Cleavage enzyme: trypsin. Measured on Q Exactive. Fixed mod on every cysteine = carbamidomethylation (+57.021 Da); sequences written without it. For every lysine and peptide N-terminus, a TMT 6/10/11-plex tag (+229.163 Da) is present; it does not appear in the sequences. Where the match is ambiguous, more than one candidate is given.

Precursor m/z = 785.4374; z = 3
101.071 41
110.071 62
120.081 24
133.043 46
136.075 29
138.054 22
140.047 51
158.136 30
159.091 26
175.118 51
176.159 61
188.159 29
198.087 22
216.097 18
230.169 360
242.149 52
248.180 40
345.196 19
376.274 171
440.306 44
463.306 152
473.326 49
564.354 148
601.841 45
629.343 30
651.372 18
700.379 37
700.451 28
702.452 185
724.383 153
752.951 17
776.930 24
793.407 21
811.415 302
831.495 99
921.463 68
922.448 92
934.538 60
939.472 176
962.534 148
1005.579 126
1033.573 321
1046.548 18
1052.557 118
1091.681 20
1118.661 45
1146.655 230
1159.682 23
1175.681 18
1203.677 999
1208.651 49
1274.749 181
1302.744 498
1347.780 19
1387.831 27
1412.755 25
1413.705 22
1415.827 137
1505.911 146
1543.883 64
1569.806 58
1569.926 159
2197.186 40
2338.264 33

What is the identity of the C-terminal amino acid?
Residue: lysine (K).

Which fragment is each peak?
ion	m/z
Imm-Q	101.071
Imm-C(cam)	133.043
internal-QS-H2O	198.087
internal-QS	216.097
intact tag	230.169
internal-IQ	242.149
y(1)	376.274
y(2)	463.306
y(3)	564.354
b(2)	702.452
y(4)	724.383
y(5)-H2O	793.407
y(5)	811.415
b(3)	831.495
y(6)-H2O	921.463
y(6)-NH3	922.448
a(4)	934.538
y(6)	939.472
b(4)	962.534
a(5)	1005.579
b(5)	1033.573
y(7)	1052.557
a(6)	1118.661
b(6)	1146.655
a(7)	1175.681
b(7)	1203.677
y(9)	1208.651
a(8)	1274.749
b(8)	1302.744
a(9)	1387.831
b(9)	1415.827
b(10)	1543.883

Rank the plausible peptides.
KDEMALGVIQSCTSK - confident

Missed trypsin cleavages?
The chain stayed uncut after K1, which makes 1.

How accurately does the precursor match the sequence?
The calculated m/z equals 785.4391; accordingly, the error equals -2.1 ppm.

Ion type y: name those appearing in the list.
y1, y2, y3, y4, y5, y6, y7 and y9.